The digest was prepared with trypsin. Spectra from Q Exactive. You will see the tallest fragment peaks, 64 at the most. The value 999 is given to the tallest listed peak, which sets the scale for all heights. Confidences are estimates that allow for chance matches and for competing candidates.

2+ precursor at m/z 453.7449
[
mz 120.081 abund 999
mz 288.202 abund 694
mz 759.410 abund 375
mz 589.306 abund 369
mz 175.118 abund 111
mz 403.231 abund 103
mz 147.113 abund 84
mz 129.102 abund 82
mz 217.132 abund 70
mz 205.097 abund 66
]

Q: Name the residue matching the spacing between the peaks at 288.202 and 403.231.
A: It works out to 115.029, which fits aspartate (D) (residue mass 115.027).

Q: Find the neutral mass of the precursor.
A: The m/z less the proton mass (1.00728), all multiplied by 2, is 905.475 Da.

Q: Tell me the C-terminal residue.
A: R = arginine.

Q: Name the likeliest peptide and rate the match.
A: FGIWDLR
Confidence in the match: 0.99

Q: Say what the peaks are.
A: {"Imm-F": 120.081, "y1": 175.118, "b2": 205.097, "y2": 288.202, "y3": 403.231, "y4": 589.306, "y6": 759.410}

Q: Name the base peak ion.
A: It is Imm-F at m/z 120.081: the immonium ion of phenylalanine.

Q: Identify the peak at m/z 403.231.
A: The annotation at m/z 403.231 is y3, which stands for the last 3 residues (DLR), charge 1+.